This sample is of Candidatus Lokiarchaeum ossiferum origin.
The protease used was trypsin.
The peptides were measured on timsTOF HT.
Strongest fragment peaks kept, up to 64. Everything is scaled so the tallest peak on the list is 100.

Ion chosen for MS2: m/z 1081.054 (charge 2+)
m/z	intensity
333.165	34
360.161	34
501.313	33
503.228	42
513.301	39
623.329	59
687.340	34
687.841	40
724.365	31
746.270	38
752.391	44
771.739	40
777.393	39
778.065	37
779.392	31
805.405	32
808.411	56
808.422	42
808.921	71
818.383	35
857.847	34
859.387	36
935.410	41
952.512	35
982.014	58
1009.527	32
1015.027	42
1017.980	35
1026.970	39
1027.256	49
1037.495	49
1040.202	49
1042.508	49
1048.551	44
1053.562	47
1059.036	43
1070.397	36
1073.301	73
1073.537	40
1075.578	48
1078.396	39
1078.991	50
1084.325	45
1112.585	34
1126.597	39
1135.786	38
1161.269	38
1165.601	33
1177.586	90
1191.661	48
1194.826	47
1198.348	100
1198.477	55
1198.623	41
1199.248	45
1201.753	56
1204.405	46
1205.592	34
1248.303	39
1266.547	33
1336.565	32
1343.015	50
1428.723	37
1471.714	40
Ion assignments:
- y7, 752.391
- y9 +SI, 952.512
- y10 +T, 1053.562
- y13-NH3, 1471.714
- parent-CH4SO^2, 1048.551
Call: LM[Oxidation]ALLNC[Carbamidomethyl]QFTSIGNSVFTK via the M+1 peak (prob. 55%)